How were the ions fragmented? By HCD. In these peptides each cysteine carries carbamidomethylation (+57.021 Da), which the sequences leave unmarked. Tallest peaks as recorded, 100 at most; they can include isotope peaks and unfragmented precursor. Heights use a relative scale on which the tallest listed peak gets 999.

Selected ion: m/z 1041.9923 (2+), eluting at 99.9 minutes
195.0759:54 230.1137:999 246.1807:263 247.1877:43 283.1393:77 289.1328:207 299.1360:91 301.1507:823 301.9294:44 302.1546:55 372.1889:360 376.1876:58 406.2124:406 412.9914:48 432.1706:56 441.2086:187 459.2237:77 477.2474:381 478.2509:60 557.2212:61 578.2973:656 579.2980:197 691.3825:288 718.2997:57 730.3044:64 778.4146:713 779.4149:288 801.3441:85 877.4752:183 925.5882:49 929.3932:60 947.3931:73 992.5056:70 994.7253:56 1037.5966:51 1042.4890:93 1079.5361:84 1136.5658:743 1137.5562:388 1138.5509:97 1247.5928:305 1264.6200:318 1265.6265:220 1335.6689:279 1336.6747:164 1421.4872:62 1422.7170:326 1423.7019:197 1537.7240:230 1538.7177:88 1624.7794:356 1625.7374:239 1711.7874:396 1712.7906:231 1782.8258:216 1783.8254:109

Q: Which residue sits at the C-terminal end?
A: Valine, i.e. V.

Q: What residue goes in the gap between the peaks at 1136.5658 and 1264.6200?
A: Taking the difference yields 128.0542, in agreement with glutamine (Q), residue mass 128.0586.

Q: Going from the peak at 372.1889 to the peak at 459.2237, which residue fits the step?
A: The residue matching the gap of 87.0348 is serine (S), residue mass 87.0320.

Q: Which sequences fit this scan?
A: TQAASSDSAQGSDVSLTACKV, almost certain

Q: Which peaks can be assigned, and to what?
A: [(230.1137, "b2+"), (246.1807, "y2+"), (283.1393, "b3-H2O+"), (289.1328, "CK internal"), (301.1507, "b3+"), (302.1546, "b3+ isotope"), (372.1889, "b4+"), (406.2124, "y3+"), (441.2086, "b5-H2O+"), (459.2237, "b5+"), (477.2474, "y4+"), (478.2509, "y4+ isotope"), (578.2973, "y5+"), (579.2980, "y5+ isotope"), (691.3825, "y6+"), (730.3044, "b8-H2O+"), (778.4146, "y7+"), (779.4149, "y7+ isotope"), (801.3441, "b9-H2O+"), (877.4752, "y8+"), (929.3932, "b10-H2O+"), (947.3931, "b10+"), (992.5056, "y9+"), (1079.5361, "y10+"), (1136.5658, "y11+"), (1247.5928, "y12-NH3+"), (1264.6200, "y12+"), (1265.6265, "y12+ isotope"), (1335.6689, "y13+"), (1336.6747, "y13+ isotope"), (1422.7170, "y14+"), (1537.7240, "y15+"), (1538.7177, "y15+ isotope"), (1624.7794, "y16+"), (1711.7874, "y17+"), (1712.7906, "y17+ isotope"), (1782.8258, "y18+"), (1783.8254, "y18+ isotope")]

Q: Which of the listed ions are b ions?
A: b2, b3, b4, b5 and b10.

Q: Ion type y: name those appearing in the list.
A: y2, y3, y4, y5, y6, y7, y8, y9, y10, y11, y12, y13, y14, y15, y16, y17 and y18.